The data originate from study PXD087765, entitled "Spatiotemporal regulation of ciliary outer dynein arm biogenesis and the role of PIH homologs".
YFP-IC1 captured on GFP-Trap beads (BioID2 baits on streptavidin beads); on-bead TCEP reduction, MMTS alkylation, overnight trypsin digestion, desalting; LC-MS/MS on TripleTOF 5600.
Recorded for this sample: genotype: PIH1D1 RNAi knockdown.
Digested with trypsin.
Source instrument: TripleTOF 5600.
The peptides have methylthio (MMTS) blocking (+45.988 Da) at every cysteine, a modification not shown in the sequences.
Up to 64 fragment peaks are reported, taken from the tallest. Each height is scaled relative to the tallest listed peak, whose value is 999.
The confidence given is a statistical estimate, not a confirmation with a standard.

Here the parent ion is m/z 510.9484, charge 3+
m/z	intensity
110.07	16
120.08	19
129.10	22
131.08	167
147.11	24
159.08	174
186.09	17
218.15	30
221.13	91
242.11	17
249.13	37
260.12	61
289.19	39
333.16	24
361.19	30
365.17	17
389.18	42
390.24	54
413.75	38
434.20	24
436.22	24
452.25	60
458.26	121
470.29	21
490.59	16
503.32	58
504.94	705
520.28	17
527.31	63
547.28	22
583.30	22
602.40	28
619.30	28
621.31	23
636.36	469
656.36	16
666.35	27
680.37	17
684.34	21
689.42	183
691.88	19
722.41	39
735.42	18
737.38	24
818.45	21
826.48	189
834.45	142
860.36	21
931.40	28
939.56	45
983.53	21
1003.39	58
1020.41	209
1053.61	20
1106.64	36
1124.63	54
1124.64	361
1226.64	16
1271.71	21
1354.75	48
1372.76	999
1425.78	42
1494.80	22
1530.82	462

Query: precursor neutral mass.
Computed: 1529.823 Da. Method: (m/z − 1.00728) × 3.

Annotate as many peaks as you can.
147.11 = y1 +K | 218.15 = y2 +A | 289.19 = y3 +A | 390.24 = y4 +T | 503.32 = y5 +L | 602.40 = y6 +V | 689.42 = y7 +S | 826.48 = y8 +H | 413.75 = y8^2+ | 939.56 = y9 +L | 470.29 = y9^2+ | 1053.61 = y10 +N | 527.31 = y10^2+ | 1124.64 = y11 +A | 1271.71 = y12 +F | 636.36 = y12^2+ | 1372.76 = y13 +T | 458.26 = y13^3+ | 722.41 = y14^2+ +A | 159.08 = b2 +SA | 260.12 = b3 +T | 129.10 = y1-H2O | 1106.64 = y11-H2O | 1354.75 = y13-H2O | 1425.78 = y14-H2O | 242.11 = b3-H2O | 389.18 = b4-H2O | 684.34 = b14-NH3^2+ | 131.08 = a2 | 504.94 = p-H2O^3+ | 1530.82 = p | 186.09 = internal-AN | 221.13 = internal-TF-CO | 249.13 = internal-TF | 333.16 = internal-FAN | 434.20 = internal-TFAN | 110.07 = H immonium | 120.08 = F immonium

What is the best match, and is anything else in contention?
SATFANLHSVLTAAK
Confidence in the match: 99%
Alternatives: none close